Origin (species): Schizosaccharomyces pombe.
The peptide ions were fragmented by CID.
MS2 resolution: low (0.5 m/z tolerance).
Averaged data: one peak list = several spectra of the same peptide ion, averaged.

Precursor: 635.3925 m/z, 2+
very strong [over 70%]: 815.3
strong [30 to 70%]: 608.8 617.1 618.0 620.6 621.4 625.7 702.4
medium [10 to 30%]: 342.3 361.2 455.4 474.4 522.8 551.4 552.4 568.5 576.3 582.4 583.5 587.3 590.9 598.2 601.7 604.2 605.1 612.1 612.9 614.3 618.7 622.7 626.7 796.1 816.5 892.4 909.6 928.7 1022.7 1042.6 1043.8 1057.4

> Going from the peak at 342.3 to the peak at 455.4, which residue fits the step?
The interval measures 113.1 and matches leucine or isoleucine (L/I), residue mass 113.1.

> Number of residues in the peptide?
A total of 11 residues.

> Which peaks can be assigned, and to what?
y3 = 361.2 | y4 = 474.4 | y5 = 587.3 | y6 = 702.4 | y7 = 815.3 | y8 = 928.7 | y9 = 1042.6 | b3 = 342.3 | b4 = 455.4 | b5 = 568.5 | b8 = 909.6 | b9 = 1022.7 | b5-NH3 = 551.4 | b8-NH3 = 892.4

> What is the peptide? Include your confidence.
INNLLDLLITK - almost certain, 99%

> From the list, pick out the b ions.
b3, b4, b5, b8 and b9.

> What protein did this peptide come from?
Importin beta-like protein kap113 (kap113, O94545), residues 377 to 387.

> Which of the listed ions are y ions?
y3, y4, y5, y6, y7, y8 and y9.